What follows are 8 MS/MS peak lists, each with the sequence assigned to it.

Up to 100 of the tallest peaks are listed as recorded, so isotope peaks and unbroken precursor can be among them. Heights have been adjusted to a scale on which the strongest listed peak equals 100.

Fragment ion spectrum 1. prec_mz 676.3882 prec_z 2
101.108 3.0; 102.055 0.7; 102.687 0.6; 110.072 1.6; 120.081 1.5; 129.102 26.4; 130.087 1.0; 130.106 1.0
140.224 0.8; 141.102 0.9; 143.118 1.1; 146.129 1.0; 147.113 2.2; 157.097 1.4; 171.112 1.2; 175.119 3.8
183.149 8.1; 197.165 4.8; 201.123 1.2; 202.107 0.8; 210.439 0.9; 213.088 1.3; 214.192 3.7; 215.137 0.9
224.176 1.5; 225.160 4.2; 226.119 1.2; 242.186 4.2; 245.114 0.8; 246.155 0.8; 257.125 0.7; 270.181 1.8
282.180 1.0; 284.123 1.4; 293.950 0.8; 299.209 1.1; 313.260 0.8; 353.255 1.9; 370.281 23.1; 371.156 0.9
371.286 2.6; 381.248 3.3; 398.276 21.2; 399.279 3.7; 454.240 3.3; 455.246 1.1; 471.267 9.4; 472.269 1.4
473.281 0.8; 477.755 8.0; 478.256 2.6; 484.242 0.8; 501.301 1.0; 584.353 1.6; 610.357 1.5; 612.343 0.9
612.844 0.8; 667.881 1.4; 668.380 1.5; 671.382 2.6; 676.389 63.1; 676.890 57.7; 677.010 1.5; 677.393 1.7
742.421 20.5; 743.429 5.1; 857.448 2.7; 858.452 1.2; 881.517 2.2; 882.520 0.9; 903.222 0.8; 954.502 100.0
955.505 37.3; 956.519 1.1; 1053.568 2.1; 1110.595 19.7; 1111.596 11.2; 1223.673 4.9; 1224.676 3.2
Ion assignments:
101.11  a1
129.10  int. GV-28
130.11  int. GV-28 isotope
143.12  int. IG-28
157.10  int. GV
171.11  int. IG
175.12  y1
201.12  int. SI
213.09  int. PD
214.19  a2
224.18  b2-18
225.16  b2-17
226.12  int. PQ
242.19  b2
246.16  y2
270.18  int. IGV
282.18  b3-17
284.12  int. PDA
299.21  b3
370.28  a4
371.16  int. PDAS
371.29  a4 isotope
381.25  b4-17
398.28  b4
399.28  b4 isotope
454.24  y4-17
455.25  y4-17 isotope
471.27  y4
472.27  y4 isotope
477.76  y9(2+)
478.26  y9(2+) isotope
484.24  int. PDASI
584.35  y5
610.36  b6
612.34  y12(2+)
612.84  y12(2+) isotope
667.88  precursor-17(2+)
668.38  precursor-17(2+) isotope
671.38  y6
676.39  precursor(2+)
676.89  precursor(2+) isotope
677.39  precursor(2+) 2nd isotope
742.42  y7
743.43  y7 isotope
857.45  y8
858.45  y8 isotope
881.52  b9
882.52  b9 isotope
954.50  y9
955.51  y9 isotope
1053.57  y10
1110.60  y11
1111.60  y11 isotope
1223.67  y12
1224.68  y12 isotope
Peptide call: KIGVPDASIPQAR
Match confidence: 99%
Other contenders: none

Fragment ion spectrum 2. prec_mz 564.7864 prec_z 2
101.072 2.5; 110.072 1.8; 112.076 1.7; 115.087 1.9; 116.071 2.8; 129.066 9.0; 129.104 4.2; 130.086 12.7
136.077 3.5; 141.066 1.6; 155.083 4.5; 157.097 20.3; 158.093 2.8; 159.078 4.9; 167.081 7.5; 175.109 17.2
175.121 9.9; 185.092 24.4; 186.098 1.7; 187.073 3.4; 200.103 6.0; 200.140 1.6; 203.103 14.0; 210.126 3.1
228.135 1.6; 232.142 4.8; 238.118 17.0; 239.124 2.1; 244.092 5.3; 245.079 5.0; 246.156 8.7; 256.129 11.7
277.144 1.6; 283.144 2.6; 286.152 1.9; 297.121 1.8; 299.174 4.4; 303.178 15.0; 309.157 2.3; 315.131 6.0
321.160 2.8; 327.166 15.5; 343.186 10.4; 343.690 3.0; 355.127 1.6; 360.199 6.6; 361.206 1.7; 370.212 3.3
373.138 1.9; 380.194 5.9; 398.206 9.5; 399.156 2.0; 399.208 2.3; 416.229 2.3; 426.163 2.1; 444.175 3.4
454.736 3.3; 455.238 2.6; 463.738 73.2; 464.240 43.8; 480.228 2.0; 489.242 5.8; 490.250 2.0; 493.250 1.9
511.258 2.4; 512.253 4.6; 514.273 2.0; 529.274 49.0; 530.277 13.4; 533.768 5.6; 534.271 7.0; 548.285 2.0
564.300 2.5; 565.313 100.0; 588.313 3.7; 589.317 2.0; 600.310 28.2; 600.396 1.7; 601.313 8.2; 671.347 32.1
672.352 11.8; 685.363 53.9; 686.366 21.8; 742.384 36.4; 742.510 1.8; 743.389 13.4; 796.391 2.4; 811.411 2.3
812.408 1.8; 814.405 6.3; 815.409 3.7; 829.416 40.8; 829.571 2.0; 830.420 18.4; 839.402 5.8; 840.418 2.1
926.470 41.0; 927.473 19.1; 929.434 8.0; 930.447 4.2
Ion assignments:
101.07  immonium Q
141.07  int. SA-18
158.09  y1-17
159.08  int. SA
175.11  a2
175.12  y1
185.09  b2-18
203.10  b2
238.12  int. PSA-18
239.12  int. PSA-18 isotope
256.13  int. PSA
286.15  y2-17
303.18  y2
327.17  int. PSAA
398.21  int. PSAAA
399.21  int. PSAAA isotope
454.74  y9-18(2+)
455.24  y9-18(2+) isotope
463.74  y9(2+)
464.24  y9(2+) isotope
512.25  y4-17
529.27  y4
530.28  y4 isotope
671.35  y6
672.35  y6 isotope
742.38  y7
743.39  y7 isotope
811.41  y8-18
812.41  y8-18 isotope
829.42  y8
830.42  y8 isotope
926.47  y9
927.47  y9 isotope
Peptide call: TTPSAAAPEQR
Match confidence: 99%
Other contenders: none

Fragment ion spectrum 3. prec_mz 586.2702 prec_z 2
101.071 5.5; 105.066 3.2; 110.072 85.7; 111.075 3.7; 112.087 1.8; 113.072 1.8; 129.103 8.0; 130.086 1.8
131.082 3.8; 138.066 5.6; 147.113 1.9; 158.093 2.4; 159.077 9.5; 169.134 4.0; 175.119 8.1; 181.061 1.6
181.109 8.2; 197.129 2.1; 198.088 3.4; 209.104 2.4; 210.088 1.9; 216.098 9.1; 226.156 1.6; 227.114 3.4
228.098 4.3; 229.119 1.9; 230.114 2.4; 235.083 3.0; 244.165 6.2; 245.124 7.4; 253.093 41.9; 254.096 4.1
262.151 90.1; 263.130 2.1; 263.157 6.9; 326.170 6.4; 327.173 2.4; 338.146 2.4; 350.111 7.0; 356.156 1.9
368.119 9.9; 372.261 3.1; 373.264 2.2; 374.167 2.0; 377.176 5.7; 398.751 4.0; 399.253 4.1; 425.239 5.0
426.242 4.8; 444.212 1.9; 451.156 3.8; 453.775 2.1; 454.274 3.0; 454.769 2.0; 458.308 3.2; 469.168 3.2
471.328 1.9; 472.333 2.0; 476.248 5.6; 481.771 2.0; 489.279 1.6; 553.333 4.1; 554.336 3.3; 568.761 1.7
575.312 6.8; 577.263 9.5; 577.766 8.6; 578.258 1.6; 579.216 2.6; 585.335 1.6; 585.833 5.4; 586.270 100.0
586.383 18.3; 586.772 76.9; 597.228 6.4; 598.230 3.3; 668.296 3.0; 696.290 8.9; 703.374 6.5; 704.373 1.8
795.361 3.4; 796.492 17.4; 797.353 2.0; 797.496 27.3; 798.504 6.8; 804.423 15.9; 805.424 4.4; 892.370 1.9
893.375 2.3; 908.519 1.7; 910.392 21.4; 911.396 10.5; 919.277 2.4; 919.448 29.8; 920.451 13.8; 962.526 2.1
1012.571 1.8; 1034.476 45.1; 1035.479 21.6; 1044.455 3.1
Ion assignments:
101.07  immonium Q
110.07  immonium H
111.08  immonium H isotope
112.09  immonium R-17
158.09  y1-17
175.12  y1
230.11  int. TQ
235.08  b2-18
245.12  y2-17
253.09  b2
254.10  b2 isotope
262.15  y2
263.16  y2 isotope
350.11  b3-18
368.12  b3
377.18  y3
444.21  int. DTQV
451.16  b4-18
469.17  b4
476.25  y4
575.31  y5
577.26  precursor-18(2+)
577.77  precursor-18(2+) isotope
579.22  b5-18
586.27  precursor(2+)
586.77  precursor(2+) isotope
597.23  b5
598.23  b5 isotope
668.30  a6
696.29  b6
703.37  y6
704.37  y6 isotope
795.36  b7
804.42  y7
805.42  y7 isotope
892.37  b8-18
893.38  b8-17
910.39  b8
911.40  b8 isotope
919.45  y8
920.45  y8 isotope
1034.48  y9
1035.48  y9 isotope
Peptide call: HDDTQVVDSR
Match confidence: 99%
Other contenders: none

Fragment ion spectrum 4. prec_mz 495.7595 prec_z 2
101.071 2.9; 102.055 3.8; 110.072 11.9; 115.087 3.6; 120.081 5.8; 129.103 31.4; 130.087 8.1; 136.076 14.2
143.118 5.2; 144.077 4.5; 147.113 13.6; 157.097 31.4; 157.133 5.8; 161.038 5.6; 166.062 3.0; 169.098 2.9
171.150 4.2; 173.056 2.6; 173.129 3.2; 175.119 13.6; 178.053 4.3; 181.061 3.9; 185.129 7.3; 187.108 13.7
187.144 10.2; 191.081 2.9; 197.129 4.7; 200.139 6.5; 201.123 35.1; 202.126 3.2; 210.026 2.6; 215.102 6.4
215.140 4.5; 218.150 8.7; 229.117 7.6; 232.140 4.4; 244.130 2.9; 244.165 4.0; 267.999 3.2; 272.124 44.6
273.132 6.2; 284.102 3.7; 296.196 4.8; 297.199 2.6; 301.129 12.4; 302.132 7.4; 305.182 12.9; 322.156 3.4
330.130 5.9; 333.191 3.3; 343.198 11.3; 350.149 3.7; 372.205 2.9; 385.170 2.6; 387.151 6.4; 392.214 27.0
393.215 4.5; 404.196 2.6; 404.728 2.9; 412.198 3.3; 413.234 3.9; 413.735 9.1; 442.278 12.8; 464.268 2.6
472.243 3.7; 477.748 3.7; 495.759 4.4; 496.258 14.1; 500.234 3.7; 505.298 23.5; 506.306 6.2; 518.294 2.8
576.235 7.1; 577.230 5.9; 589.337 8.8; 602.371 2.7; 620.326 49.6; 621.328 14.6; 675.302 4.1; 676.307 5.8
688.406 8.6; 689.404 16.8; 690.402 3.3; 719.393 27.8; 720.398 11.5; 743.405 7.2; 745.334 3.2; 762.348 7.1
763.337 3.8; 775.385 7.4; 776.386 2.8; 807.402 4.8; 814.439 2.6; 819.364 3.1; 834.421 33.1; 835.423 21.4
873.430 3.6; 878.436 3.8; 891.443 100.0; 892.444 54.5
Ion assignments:
129.10  a2
130.09  y1-17
147.11  y1
157.10  b2
173.06  int. GD
187.11  int. DV-28
200.14  y2-18
201.12  y2-17
202.13  y2-17 isotope
215.10  int. DV
218.15  y2
229.12  int. DI
244.13  a3
272.12  b3
305.18  y3
330.13  int. DVD
387.15  int. GDVD
392.21  y4
393.22  y4 isotope
495.76  precursor(2+)
505.30  y5
506.31  y5 isotope
620.33  y6
621.33  y6 isotope
719.39  y7
720.40  y7 isotope
834.42  y8
835.42  y8 isotope
873.43  y9-18
891.44  y9
892.44  y9 isotope
Peptide call: VGDVDISSAK
Match confidence: 99%
Other contenders: none

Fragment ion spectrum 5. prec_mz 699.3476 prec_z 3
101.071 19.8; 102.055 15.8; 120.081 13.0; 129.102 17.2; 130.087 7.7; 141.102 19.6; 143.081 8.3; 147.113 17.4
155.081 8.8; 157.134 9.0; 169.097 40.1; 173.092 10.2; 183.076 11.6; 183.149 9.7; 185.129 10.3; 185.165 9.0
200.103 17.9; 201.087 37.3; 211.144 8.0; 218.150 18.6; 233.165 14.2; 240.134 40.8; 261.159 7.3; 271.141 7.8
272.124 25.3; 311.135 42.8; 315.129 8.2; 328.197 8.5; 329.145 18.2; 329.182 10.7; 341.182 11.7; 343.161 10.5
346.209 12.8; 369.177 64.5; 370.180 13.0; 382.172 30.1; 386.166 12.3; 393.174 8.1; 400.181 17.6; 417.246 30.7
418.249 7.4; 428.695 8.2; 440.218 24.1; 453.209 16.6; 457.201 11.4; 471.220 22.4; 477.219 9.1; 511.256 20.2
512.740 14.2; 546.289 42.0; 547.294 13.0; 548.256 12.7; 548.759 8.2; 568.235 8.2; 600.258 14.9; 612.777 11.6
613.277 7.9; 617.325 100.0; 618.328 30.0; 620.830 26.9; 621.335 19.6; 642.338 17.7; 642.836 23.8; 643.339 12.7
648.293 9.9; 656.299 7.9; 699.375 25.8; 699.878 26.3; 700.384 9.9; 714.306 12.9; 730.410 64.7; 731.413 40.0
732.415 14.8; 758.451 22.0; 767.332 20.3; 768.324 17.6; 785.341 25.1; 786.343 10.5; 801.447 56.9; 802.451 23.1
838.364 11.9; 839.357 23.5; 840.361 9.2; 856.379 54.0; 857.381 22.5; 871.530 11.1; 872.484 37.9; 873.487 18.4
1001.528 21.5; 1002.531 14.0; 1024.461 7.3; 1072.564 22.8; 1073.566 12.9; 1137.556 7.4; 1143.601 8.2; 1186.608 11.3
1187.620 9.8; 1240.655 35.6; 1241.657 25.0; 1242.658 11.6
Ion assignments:
101.07  immonium Q
102.06  a1
129.10  y1-18
130.09  y1-17
141.10  int. AP-28
143.08  int. AA
147.11  y1
157.13  int. AL-28
169.10  int. AP
173.09  a2
183.08  b2-18
185.13  int. AL
200.10  int. AQ
201.09  b2
218.15  y2
240.13  int. AAP
271.14  int. AQA
272.12  int. AAE
311.14  b3-18
315.13  int. AEN
328.20  y3-18
329.15  b3
329.18  y3-17
343.16  int. AAEA
346.21  y3
369.18  int. PAAE
370.18  int. PAAE isotope
382.17  b4-18
386.17  int. AAEN
400.18  b4
417.25  y4
418.25  y4 isotope
453.21  b5-18
471.22  b5
546.29  y5
547.29  y5 isotope
600.26  b6
617.33  y6
618.33  y6 isotope
620.83  y13(2+)
621.34  y13(2+) isotope
714.31  b7
730.41  y7
731.41  y7 isotope
732.42  y7 2nd isotope
767.33  b8-18
785.34  b8
786.34  b8 isotope
801.45  y8
802.45  y8 isotope
838.36  b9-18
839.36  b9-17
840.36  b9-17 isotope
856.38  b9
857.38  b9 isotope
872.48  y9
873.49  y9 isotope
1001.53  y10
1002.53  y10 isotope
1024.46  b11
1072.56  y11
1073.57  y11 isotope
1143.60  y12
1240.66  y13
1241.66  y13 isotope
1242.66  y13 2nd isotope
Peptide call: EAQAAENAAPAAEAALAEAQAK
Match confidence: 99%
Other contenders: none

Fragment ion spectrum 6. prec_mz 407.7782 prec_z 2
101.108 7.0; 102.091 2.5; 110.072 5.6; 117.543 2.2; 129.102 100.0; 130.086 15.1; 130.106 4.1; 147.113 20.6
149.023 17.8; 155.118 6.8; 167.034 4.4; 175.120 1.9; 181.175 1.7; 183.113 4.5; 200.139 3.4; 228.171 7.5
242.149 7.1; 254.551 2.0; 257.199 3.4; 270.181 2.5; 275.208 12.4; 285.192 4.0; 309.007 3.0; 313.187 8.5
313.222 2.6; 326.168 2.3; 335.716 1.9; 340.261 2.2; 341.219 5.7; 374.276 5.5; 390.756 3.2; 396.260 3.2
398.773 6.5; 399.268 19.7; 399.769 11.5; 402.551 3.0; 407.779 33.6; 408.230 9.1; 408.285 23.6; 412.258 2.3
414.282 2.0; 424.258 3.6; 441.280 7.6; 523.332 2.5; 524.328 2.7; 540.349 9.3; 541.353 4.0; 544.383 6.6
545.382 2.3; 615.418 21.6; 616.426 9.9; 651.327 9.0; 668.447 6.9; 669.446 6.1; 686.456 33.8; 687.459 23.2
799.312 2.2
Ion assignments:
101.11  a1
129.10  y1-18
130.09  y1-17
130.11  y1-18 isotope
147.11  y1
183.11  b2-17
200.14  b2
228.17  int. VK
242.15  int. AGI
257.20  y2-18
270.18  int. GIV
275.21  y2
313.19  int. AAGI
341.22  int. AGIV
374.28  y3
398.77  precursor-18(2+)
399.27  precursor-17(2+)
399.77  precursor-17(2+) isotope
407.78  precursor(2+)
424.26  b5-17
441.28  b5
540.35  b6
541.35  b6 isotope
544.38  y5
545.38  y5 isotope
615.42  y6
616.43  y6 isotope
668.45  b7
669.45  b7 isotope
686.46  y7
687.46  y7 isotope
Peptide call: KAAGIVKK
Match confidence: 99%
Other contenders: none

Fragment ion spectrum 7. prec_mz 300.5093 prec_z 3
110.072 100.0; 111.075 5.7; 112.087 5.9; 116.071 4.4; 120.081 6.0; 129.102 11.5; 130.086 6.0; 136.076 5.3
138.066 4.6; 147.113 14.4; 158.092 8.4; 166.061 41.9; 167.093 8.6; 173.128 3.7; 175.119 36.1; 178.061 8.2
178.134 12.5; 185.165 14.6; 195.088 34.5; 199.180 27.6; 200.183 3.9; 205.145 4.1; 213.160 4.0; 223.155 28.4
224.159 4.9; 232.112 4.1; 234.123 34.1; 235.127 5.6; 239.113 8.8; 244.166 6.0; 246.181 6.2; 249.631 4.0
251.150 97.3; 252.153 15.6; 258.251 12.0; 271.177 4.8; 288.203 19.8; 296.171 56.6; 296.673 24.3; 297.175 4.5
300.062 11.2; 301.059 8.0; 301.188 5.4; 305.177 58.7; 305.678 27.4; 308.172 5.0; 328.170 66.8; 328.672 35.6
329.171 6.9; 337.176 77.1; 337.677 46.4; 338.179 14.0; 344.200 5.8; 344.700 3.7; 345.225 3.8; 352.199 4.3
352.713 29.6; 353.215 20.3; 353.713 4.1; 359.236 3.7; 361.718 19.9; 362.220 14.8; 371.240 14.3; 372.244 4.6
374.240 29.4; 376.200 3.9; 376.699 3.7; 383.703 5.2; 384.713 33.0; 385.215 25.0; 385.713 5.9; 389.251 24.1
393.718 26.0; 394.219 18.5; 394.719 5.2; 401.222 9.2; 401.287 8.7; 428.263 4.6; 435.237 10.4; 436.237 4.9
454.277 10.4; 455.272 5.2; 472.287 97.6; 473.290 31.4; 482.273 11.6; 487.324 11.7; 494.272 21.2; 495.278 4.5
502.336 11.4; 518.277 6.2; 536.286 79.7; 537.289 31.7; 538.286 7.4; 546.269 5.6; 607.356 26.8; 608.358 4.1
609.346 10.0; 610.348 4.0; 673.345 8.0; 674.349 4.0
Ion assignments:
110.07  immonium H
111.08  immonium H isotope
112.09  immonium R-17
158.09  y1-17
175.12  y1
199.18  a2
200.18  a2 isotope
271.18  y2-17
288.20  y2
305.18  y5-64(2+)
305.68  y5-64(2+) isotope
328.17  y5-18(2+)
328.67  y5-18(2+) isotope
329.17  y5-18(2+) 2nd isotope
337.18  y5(2+)
337.68  y5(2+) isotope
338.18  y5(2+) 2nd isotope
352.20  int. LHT
361.72  y6-64(2+)
362.22  y6-64(2+) isotope
371.24  y3-64
372.24  y3-64 isotope
384.71  y6-18(2+)
385.22  y6-18(2+) isotope
385.71  y6-18(2+) 2nd isotope
393.72  y6(2+)
394.22  y6(2+) isotope
394.72  y6(2+) 2nd isotope
435.24  y3
436.24  y3 isotope
472.29  y4-64
473.29  y4-64 isotope
518.28  y4-18
536.29  y4
537.29  y4 isotope
609.35  y5-64
610.35  y5-64 isotope
673.35  y5
674.35  y5 isotope
Peptide call: LLHTM[Oxidation]LR
Match confidence: 99%
Other contenders: none

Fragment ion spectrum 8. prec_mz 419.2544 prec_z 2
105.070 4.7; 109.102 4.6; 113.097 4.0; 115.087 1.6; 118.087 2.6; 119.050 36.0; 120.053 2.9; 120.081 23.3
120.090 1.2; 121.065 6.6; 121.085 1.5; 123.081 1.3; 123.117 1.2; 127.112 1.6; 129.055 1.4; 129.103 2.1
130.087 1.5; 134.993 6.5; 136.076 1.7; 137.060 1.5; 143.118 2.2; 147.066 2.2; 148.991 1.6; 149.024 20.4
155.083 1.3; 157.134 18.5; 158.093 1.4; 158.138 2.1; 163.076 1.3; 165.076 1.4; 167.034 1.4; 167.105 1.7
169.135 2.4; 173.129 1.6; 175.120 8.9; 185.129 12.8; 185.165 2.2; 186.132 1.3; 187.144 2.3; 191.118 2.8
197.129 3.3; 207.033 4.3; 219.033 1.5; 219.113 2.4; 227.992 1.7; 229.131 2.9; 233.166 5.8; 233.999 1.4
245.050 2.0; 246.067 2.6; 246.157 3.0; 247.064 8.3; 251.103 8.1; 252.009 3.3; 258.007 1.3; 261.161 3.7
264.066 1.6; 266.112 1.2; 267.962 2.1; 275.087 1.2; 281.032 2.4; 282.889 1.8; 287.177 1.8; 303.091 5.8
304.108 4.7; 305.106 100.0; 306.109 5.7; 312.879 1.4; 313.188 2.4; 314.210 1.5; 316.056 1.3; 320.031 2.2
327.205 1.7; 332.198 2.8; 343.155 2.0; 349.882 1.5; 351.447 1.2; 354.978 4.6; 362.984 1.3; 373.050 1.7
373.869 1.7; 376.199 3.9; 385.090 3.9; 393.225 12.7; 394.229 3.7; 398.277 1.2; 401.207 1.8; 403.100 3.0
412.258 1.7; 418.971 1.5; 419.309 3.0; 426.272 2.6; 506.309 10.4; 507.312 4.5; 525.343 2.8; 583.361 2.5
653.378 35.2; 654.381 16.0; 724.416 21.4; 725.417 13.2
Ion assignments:
120.08  immonium F
121.09  immonium F isotope
157.13  a2
158.09  y1-17
158.14  a2 isotope
175.12  y1
185.13  b2
186.13  b2 isotope
229.13  y2-17
246.16  y2
332.20  b3
376.20  y3-17
393.23  y3
394.23  y3 isotope
506.31  y4
507.31  y4 isotope
653.38  y5
654.38  y5 isotope
724.42  y6
725.42  y6 isotope
Peptide call: IAFLFAR
Match confidence: 99%
Other contenders: none

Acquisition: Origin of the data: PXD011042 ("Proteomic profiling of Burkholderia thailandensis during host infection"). Species listed for the study: Homo sapiens and Burkholderia thailandensis. For digestion, trypsin was used. Instrument used: Q Exactive.